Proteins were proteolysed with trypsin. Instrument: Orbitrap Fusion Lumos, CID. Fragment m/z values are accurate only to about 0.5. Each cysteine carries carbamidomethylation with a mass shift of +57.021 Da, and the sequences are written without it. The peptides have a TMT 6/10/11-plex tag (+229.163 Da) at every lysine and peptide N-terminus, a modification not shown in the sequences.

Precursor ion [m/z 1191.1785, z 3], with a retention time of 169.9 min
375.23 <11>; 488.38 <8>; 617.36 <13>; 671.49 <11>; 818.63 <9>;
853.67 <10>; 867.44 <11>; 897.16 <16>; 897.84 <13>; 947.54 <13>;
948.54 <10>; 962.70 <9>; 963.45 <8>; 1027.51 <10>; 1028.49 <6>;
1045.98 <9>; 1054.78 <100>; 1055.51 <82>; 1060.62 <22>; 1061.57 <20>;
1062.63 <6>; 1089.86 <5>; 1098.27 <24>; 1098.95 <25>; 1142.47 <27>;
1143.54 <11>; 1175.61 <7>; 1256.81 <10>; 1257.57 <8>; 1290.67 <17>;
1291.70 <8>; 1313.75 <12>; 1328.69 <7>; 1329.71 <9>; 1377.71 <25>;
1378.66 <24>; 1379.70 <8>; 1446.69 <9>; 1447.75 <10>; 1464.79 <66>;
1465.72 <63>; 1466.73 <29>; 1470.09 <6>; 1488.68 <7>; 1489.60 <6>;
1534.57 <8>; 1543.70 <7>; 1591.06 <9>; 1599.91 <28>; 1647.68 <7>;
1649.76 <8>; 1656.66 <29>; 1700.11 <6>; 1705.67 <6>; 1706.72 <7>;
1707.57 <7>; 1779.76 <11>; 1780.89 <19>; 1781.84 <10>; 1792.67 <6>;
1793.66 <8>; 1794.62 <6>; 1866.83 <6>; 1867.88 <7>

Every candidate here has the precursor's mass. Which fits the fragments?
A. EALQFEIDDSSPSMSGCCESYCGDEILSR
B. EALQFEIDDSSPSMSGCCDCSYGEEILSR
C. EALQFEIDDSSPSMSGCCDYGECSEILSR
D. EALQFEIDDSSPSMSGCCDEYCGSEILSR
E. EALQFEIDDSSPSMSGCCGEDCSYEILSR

The answer is EALQFEIDDSSPSMSGCCGEDCSYEILSR, option E. Compare the matched b and y ions: 23 for A, 23 for B, 23 for C, 23 for D and 26 for E.

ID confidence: 99%
Fragment assignments:
mz,ion
375.23,y3
488.38,y4
617.36,y5
867.44,y7
1027.51,y8
1142.47,y9
1328.69,y11
1488.68,y12
1705.67,y14
853.67,y14++
1792.67,y15
897.16,y15++
1054.78,y18++
1098.27,y19++
1256.81,y22++
671.49,b4
818.63,b5
947.54,b6
1060.62,b7
1175.61,b8
1290.67,b9
1464.79,b11
1779.76,b14
1866.83,b15
1446.69,b11-H2O
1447.75,b11-NH3
1543.70,b12-H2O
962.70,b16++ or y16++
1377.71,b10 or y24++
948.54,b6 isotope
1028.49,y8 isotope
1143.54,y9 isotope
1291.70,b9 isotope
1465.72,b11 isotope
1489.60,y12 isotope
1706.72,y14 isotope
1793.66,y15 isotope
1867.88,b15 isotope